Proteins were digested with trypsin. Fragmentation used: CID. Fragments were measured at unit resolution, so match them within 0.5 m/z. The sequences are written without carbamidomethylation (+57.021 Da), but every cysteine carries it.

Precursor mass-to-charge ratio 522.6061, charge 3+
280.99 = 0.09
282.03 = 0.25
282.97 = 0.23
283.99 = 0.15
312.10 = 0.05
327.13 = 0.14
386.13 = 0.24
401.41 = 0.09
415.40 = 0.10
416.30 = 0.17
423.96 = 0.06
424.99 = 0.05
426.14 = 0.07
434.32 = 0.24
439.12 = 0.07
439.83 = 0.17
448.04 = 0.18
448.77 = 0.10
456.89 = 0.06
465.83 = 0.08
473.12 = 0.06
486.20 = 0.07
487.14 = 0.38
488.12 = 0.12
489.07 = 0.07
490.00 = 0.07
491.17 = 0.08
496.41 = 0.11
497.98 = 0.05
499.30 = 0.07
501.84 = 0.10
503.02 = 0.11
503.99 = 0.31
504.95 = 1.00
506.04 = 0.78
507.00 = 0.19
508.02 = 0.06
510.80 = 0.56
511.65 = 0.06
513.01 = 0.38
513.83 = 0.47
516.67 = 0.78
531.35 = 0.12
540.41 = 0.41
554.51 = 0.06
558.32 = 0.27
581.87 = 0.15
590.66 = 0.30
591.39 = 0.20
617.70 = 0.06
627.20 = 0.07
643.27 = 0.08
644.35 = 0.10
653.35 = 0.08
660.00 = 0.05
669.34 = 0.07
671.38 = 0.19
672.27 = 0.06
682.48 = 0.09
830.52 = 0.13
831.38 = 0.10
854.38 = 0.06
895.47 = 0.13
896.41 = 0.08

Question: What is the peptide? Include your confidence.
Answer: DNQTIHSVLATPNR, near certain

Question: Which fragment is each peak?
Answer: [(386.13, "y3+"), (487.14, "y4+"), (558.32, "y5+"), (671.38, "y6+"), (497.98, "y9++"), (554.51, "y10++"), (895.47, "b8+"), (448.04, "b8++"), (504.95, "b9++"), (540.41, "b10++"), (590.66, "b11++"), (653.35, "y6-H2O+"), (531.35, "b10-H2O++"), (581.87, "b11-H2O++"), (516.67, "precursor-H2O+++"), (488.12, "y4+ 13C"), (672.27, "y6+ 13C"), (896.41, "b8+ 13C")]

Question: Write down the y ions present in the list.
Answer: y3, y4, y5, y6, y9 and y10.

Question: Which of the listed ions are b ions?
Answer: b8, b9, b10 and b11.

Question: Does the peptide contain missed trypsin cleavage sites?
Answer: Zero.

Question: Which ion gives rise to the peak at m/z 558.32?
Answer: Ion y5+ is the peak at m/z 558.32: the last 5 residues (ATPNR), charge 1+.